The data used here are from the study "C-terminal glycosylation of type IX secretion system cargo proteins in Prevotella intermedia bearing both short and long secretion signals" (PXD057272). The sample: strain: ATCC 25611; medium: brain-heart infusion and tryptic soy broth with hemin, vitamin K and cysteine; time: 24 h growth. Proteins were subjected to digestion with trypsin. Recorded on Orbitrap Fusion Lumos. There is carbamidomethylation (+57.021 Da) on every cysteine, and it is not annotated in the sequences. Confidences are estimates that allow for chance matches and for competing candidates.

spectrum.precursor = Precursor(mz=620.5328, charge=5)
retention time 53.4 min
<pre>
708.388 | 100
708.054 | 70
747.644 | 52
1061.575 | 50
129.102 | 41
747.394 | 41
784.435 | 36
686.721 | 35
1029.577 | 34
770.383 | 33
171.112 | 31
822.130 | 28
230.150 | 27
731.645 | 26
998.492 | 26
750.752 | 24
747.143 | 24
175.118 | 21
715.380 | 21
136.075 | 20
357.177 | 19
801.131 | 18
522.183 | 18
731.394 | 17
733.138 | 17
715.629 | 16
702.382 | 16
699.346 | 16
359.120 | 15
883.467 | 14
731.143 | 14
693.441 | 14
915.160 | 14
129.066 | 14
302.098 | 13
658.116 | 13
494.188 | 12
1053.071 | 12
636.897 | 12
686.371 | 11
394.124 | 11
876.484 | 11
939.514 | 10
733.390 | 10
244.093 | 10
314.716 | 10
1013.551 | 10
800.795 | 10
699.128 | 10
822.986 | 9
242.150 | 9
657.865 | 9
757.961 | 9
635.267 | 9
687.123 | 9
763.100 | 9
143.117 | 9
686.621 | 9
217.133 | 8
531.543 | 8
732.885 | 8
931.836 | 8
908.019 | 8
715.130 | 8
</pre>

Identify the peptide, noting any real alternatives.
IGADDYITKPFSM[Oxidation]EELVFRIEAILRR
Confidence: 0.99

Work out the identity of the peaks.
175.118 y1, 314.716 y5++, 636.897 y10++, 693.441 y11++, 757.961 y12++, 939.514 y15++, 1061.575 y17++, 708.054 y17+++, 750.752 y18+++, 784.435 y19+++, 822.130 y20+++, 876.484 y21+++, 171.112 b2, 242.150 b3, 357.177 b4, 635.267 b6, 1029.577 y17-CH4SO++, 1053.071 y17-NH3++, 143.117 a2, 244.093 int. GAD, 302.098 int. ADD, 359.120 int. GADD, 394.124 int. DDY, 136.075 Y immonium, 708.388 y17+++ isotope
Likely interfering peptide: AGLDLAFNFGSK (2+), giving 129.066 b2, 699.346 y6, 770.383 y7, 883.467 y8, 998.492 y9